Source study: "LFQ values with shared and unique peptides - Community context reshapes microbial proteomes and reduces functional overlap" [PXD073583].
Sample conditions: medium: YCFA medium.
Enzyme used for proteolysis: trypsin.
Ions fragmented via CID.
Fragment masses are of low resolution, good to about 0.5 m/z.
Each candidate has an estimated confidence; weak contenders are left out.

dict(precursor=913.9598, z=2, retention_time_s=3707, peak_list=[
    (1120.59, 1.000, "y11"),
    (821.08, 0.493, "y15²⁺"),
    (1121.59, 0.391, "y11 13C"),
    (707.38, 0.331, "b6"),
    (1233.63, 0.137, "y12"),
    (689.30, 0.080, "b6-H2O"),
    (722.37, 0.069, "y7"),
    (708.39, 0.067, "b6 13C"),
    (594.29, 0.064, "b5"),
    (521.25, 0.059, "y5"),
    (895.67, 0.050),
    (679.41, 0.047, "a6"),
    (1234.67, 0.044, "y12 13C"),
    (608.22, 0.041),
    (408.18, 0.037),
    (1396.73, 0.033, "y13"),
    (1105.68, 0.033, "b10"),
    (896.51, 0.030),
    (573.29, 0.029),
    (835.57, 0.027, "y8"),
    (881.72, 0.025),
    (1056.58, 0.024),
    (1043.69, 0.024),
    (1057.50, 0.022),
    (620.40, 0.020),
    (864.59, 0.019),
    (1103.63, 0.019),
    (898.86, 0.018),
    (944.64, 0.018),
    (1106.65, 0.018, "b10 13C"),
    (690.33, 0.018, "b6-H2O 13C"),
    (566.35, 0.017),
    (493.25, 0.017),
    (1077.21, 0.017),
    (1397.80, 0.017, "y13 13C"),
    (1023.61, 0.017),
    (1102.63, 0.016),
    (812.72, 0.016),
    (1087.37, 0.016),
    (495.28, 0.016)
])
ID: VSPFYIPTSISNM[Oxidation]AAGR (prob. 99%)
Monoisotopic mass: 1825.9033 Da; Mass error: +1.0 ppm; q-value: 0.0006; From protein: 3-oxoacyl-[acyl-carrier-protein] synthase 2 (SAMN02745229_03178, A0A1M6BL05); Protein's organism: Butyrivibrio fibrisolvens; Residues the ladder does not order: V1-S2, P3-F4, P7-S9, S11-N12, M13-R17